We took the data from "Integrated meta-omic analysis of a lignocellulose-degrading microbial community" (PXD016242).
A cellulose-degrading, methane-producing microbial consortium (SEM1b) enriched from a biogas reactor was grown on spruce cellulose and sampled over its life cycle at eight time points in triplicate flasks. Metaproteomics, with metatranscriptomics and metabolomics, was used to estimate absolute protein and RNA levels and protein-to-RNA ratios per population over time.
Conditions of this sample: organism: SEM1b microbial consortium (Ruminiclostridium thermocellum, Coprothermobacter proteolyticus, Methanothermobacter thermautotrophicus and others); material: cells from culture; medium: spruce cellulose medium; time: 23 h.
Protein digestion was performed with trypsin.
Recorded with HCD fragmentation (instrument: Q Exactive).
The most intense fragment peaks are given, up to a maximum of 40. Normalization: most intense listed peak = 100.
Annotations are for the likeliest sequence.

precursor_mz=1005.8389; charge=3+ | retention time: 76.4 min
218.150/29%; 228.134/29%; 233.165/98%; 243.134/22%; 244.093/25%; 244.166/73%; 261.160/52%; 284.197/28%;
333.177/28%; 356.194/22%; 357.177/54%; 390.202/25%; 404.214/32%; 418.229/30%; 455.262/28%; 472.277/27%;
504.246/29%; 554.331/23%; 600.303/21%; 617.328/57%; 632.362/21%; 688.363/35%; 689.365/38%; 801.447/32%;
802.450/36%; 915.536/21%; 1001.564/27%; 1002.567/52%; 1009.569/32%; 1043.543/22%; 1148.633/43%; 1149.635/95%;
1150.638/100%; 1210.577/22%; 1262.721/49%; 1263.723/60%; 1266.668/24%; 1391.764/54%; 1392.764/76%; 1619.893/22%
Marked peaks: 244.166 -> y2, 472.277 -> y4, 1210.577 -> y10
Proposed sequence: VAC[+47.9847]ETAVTTGLVLVTGEITTNC[+57.0215]YVDIPK, 30%